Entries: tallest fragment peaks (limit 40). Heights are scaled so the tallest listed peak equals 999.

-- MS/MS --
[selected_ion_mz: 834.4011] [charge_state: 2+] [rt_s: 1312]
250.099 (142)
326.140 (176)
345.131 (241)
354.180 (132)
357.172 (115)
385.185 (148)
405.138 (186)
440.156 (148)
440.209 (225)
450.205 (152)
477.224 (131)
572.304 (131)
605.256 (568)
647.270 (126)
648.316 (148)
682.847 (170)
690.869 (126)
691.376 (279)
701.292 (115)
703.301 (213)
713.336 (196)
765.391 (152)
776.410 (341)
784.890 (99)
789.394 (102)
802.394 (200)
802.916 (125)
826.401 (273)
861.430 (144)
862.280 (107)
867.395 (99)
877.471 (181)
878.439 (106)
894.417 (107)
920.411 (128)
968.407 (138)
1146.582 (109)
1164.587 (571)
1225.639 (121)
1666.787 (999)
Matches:
1. M(ox)GAEVTWTENSVTVK [0.90]
Mods: oxidation on M1; Molecular formula: C71H114N18O26S; Calculated mass: 1666.7872 Da; Error: +0.2 ppm; Matched intensity: 31%; Measured neutral mass: 1666.788 Da
Explained peaks: 776.410 (y7+), 877.471 (y8+), 1164.587 (y10+), 405.138 (b4+), 605.256 (b6+), 1146.582 (y10-H2O+), 440.209 (b5-CH4SO+), 802.394 (precursor-CH4SO++), 357.172 (GAEV internal)

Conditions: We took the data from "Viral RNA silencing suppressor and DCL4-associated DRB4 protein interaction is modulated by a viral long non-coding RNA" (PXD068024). In terms of species, the sample is from Nicotiana benthamiana. Recorded for this sample: material: leaf; treatment: TurboID-EYFP-p14 (bait); extract: streptavidin enrichment of biotinylated proteins; dose: 200 µM biotin; time: 40 h post-infiltration plus 6 h biotin; method: timsTOF Pro 2, DDA. For digestion, trypsin was used.